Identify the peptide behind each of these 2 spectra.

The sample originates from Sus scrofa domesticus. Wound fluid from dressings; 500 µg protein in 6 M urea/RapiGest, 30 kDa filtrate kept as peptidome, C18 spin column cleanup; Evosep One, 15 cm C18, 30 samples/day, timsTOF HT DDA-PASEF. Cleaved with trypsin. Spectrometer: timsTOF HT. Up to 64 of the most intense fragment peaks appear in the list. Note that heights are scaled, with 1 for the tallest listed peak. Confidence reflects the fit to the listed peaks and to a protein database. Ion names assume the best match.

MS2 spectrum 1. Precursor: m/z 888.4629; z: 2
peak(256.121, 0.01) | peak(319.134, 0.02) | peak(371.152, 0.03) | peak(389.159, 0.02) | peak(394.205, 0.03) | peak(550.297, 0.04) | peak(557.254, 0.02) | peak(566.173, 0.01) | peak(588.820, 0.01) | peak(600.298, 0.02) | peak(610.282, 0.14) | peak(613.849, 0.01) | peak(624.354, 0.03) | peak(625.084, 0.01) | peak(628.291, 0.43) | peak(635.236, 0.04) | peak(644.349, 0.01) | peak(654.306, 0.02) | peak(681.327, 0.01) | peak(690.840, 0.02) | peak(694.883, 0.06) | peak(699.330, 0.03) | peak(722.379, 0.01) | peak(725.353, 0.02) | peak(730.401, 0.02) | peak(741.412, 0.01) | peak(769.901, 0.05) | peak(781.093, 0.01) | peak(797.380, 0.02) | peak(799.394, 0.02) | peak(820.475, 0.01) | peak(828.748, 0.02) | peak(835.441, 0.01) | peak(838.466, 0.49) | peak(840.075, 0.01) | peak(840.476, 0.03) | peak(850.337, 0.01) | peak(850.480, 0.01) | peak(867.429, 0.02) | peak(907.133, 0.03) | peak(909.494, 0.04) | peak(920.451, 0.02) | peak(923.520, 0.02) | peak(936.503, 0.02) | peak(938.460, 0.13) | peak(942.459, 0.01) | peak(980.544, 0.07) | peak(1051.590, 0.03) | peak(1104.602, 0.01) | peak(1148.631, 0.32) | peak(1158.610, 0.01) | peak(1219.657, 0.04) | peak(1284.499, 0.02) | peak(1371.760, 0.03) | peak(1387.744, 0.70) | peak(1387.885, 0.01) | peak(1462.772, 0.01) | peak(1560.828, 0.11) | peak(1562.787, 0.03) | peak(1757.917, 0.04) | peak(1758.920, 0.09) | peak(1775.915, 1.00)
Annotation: y6 (644.349); y7 (741.412); y8 (838.466); y9 (909.494); y10 (980.544); y11 (1051.590); y12 (1148.631); y13 (1219.657); y15 (1387.744); b4 (389.159); b6 (557.254); b7 (628.291); b8 (725.353); b10 (867.429); b11 (938.460); y8-H2O (820.475); b4-H2O (371.152); b7-H2O (610.282); b11-H2O (920.451); b16-NH3^2 (722.379); a7 (600.298); p (1775.915)
Candidate: SETAPAAPAAAPPAEKTPV (near certain, 99%)

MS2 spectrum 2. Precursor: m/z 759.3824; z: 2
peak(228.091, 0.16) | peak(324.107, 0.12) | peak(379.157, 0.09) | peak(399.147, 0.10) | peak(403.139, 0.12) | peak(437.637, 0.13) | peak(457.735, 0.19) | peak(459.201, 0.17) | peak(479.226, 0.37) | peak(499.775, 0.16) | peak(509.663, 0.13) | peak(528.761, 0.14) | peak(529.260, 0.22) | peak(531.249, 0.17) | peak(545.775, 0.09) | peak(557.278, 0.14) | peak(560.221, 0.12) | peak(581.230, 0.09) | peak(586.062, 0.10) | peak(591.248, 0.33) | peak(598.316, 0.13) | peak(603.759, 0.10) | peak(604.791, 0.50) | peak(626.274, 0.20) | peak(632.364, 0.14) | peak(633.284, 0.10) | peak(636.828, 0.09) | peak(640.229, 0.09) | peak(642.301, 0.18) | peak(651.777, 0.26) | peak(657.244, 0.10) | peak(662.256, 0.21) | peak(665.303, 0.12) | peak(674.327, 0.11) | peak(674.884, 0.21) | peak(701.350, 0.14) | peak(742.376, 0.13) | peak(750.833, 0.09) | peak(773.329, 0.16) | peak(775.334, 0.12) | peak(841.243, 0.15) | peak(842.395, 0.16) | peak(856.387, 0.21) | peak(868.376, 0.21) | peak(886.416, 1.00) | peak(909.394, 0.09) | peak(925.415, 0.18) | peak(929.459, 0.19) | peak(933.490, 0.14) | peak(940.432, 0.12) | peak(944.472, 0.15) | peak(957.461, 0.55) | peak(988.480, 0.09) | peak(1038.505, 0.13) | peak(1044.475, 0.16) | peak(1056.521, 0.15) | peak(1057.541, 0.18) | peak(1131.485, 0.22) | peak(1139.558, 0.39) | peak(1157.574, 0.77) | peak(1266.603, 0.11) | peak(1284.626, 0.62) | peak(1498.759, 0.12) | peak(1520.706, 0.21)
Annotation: y7 (632.364); b4 (459.201); b7 (773.329); b8 (886.416); b9 (957.461); b10 (1056.521); b11 (1157.574); b9-NH3 (940.432); b10-H2O (1038.505); b11-H2O (1139.558); b13-NH3 (1284.626); a9 (929.459); b10 13C (1057.541)
Candidate: TVEEAENIAVTSGVV (very likely, 90%)